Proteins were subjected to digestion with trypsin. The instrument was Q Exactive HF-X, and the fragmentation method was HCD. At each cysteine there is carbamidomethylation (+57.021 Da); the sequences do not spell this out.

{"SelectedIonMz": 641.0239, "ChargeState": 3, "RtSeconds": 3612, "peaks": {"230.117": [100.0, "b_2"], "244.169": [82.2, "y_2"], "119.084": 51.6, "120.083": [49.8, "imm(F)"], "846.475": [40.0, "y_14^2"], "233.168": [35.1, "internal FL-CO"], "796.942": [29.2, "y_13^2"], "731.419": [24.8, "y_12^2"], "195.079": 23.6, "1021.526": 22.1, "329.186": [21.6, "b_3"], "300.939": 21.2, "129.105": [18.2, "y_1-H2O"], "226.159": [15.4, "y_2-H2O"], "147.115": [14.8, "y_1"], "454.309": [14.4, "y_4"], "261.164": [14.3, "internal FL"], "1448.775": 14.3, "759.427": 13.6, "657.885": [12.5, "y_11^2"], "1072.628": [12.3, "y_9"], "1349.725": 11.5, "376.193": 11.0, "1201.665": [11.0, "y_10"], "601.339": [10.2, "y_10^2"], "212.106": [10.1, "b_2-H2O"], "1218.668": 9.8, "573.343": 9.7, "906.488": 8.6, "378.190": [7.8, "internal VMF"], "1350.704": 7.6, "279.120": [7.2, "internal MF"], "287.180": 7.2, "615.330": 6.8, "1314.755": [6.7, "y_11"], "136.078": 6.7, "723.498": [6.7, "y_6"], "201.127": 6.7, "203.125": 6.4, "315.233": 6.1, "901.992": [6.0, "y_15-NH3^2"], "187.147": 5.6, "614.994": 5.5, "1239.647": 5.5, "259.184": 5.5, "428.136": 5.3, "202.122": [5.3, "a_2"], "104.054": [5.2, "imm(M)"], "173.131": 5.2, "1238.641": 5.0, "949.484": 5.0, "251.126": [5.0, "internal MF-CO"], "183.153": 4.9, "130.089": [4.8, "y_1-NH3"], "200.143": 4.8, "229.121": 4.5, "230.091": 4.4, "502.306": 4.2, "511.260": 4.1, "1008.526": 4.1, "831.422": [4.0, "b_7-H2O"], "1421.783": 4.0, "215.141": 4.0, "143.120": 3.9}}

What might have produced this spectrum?
TQVMFLESFDRIPLPK
Chance of being right: 99%

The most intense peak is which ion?
The peak at m/z 230.117 is the ion b_2, which here means the first 2 residues (TQ), charge 1+.

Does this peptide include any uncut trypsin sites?
n = 1; after R11.

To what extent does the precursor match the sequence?
With a calculated m/z of 641.0132, the error comes to +16.6 ppm.